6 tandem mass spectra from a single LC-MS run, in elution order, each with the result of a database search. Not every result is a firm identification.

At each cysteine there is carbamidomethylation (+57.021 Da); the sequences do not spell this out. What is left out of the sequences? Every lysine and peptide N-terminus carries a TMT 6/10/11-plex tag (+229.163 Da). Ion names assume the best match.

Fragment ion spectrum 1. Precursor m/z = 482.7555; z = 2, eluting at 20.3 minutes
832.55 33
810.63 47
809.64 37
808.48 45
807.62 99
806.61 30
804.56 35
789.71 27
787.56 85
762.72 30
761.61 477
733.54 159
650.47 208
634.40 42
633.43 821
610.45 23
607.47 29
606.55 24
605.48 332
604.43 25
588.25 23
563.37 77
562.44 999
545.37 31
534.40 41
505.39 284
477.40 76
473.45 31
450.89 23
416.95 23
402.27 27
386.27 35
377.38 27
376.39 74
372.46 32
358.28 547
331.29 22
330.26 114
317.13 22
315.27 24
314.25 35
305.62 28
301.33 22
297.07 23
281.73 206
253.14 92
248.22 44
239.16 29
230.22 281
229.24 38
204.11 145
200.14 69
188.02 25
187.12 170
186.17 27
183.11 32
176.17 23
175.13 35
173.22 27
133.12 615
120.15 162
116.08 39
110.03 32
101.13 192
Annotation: b3 562.44, b4 633.43, y1 133.12, b1 358.28, b5 761.61, b2 505.39, y2-NH3 187.12, F immonium 120.15, a5 733.54, y2 204.11, a1 330.26, b3+i 563.37, a2 477.40, b4+i 634.40, a3 534.40, y1-NH3 116.08, y4-NH3 386.27, a6 804.56, y3-H2O 314.25, b6 832.55, b3-NH3 545.37, b5+i 762.72, y2-H2O 186.17
Candidate peptides: {"QFGAQAN": "99%"}
Modified residues: only the fixed ones
Formula: C39[13C]4H66N11[15N]O13
Calculated mass: 963.4977 Da
Error: -1.3 ppm

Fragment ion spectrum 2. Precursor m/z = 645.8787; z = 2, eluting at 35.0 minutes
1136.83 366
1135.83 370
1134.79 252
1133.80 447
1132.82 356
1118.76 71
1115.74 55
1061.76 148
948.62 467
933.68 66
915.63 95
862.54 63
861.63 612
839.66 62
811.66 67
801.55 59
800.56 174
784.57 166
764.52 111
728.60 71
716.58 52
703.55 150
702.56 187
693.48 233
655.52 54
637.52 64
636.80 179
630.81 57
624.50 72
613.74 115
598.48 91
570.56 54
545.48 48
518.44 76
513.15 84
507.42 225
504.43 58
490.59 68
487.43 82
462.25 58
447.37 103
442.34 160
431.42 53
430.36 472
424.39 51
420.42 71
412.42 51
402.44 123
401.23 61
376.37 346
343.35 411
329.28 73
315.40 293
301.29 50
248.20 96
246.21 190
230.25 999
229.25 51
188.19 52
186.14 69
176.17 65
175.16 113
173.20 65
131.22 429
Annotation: y6 861.63, b2 430.36, y7 948.62, b1 343.35, y1 376.37, a1 315.40, y4 693.48, y2 507.42, prec-H2O²⁺ 636.80, b6 784.57, a2 402.44, y5 764.52, b7 915.63, b4 598.48, b5-H2O 637.52, y6+i 862.54, a4 570.56, b5 655.52, b2-H2O 412.42
Candidate peptides: {"LSPAGEMK": "99%"}
Modified residues: only the fixed ones
Formula: C51[13C]8H101N11[15N]2O16S
Calculated mass: 1289.7419 Da
Error: +0.7 ppm

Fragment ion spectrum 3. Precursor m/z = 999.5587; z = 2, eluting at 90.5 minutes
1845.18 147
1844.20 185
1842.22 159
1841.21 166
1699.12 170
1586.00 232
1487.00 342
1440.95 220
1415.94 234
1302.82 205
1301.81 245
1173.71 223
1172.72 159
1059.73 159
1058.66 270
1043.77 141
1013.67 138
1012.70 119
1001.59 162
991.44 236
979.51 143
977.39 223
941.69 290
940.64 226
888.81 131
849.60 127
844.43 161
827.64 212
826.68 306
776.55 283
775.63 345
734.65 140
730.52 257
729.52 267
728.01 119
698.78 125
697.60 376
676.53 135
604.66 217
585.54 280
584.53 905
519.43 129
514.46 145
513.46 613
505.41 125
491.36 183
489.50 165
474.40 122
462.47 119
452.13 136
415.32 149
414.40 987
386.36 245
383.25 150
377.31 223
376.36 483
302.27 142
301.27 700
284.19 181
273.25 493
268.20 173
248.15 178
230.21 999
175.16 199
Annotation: b2 414.40, b4 584.53, b1 301.27, b3 513.46, a1 273.25, b5 697.60, y7 775.63, b6 826.68, b4+i 585.54, y10 1058.66, y12 1301.81, a2 386.36, b7 940.64, y3 377.31, y12+i 1302.82, y1 175.16, y10+i 1059.73, y11 1172.72, b2+i 415.32, b3+i 514.46, y14-H2O²⁺ 734.65, y6 676.53, y16²⁺ 849.60, b5+i 698.78
Candidate peptides: {"AIVAIENPADVSVISS(+27.99)R": "35%", "AIVAIENPADVS(+27.99)VISSR": "35%", "AIVAIENPADVSVIS(+27.99)SR": "15%"}

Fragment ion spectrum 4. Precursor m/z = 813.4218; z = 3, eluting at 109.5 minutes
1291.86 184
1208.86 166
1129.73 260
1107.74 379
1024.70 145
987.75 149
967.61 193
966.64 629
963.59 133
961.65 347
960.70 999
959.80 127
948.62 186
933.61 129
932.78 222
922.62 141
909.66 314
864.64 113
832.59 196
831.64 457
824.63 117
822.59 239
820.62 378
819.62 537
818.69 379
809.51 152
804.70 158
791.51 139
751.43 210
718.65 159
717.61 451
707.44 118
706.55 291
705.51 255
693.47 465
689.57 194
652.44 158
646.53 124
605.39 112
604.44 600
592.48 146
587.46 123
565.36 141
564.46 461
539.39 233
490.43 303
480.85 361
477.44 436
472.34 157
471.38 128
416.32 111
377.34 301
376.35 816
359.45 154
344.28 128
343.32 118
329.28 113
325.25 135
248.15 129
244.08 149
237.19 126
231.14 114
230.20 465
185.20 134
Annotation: b6 960.70, y1 376.35, y7 966.64, b3 604.44, y4 693.47, y3 564.46, b5 831.64, b4 717.61, y2 477.44, b7 1107.74, b6+i 961.65, y6 909.66, b2 490.43, y8 1129.73, y5 822.59, b5+i 832.59, a4 689.57, y7+i 967.61, y7-H2O 948.62, b9-H2O 1291.86, b8 1208.86, b4+i 718.65, y12²⁺ 804.70, y1-NH3 or b4²⁺ 359.45, b9-H2O²⁺ 646.53, b3-NH3 587.46, b13-H2O²⁺ 864.64, b3+i 605.39
Candidate peptides: {"FINLNEFTTYGSEESTK": "99%"}
Modified residues: only the fixed ones
Formula: C104[13C]8H170N22[15N]2O36
Calculated mass: 2437.2419 Da
Error: +0.7 ppm

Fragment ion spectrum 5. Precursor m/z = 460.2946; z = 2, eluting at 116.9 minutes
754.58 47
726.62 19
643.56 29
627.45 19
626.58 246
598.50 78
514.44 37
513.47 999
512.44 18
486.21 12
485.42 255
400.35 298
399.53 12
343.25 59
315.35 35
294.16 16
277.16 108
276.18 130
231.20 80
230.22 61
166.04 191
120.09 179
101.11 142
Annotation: b3 513.47, a3 485.42, b4 626.58, y1 166.04, F immonium 120.09, y3-H2O 276.18, a4 598.50, b1 343.25, b6 754.58, b3+i 514.44, a1 315.35, b4+i 627.45, y3 294.16
Candidate peptides: {"LLGLAGF": "95%"}
Modified residues: only the fixed ones
Formula: C42[13C]4H75N8[15N]O10
Calculated mass: 918.5741 Da
Error: +0.5 ppm

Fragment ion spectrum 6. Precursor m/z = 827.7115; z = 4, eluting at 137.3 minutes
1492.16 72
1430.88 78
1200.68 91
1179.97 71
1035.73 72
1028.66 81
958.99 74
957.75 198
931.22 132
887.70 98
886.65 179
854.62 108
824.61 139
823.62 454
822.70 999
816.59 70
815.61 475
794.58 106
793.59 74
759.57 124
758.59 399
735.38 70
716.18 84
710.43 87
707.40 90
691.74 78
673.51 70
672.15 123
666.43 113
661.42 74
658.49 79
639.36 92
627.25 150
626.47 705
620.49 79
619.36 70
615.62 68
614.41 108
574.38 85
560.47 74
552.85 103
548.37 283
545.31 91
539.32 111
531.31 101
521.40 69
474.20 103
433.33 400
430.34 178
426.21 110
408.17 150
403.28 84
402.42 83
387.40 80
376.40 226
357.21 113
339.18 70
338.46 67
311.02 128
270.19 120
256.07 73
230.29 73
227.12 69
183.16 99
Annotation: b6 822.70, b4 626.47, y6 815.61, y2 433.33, y5 758.59, y3 548.37, y1 376.40, y8 957.75, y7 886.65, b2 430.34, y5+i 759.57, a6 794.58, y7+i 887.70, y13²⁺ 716.18, a2 402.42, y9 1028.66, y13 1430.88, y4 661.42, b13 1492.16, y6+i 816.59
Candidate peptides: {"SIPVPVPDGSSLLTTALPSM(+15.99)AAAAGPLDGK": "90%"}
Modified residues: oxidation on M20
Formula: C141[13C]8H249N33[15N]2O46S
Calculated mass: 3306.8151 Da
Error: +0.5 ppm

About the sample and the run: The sample under study is from Homo sapiens. Proteins were subjected to digestion with trypsin. Fragmentation was carried out by HCD, with Orbitrap Fusion as the instrument. MS2 resolution: low (0.5 m/z tolerance).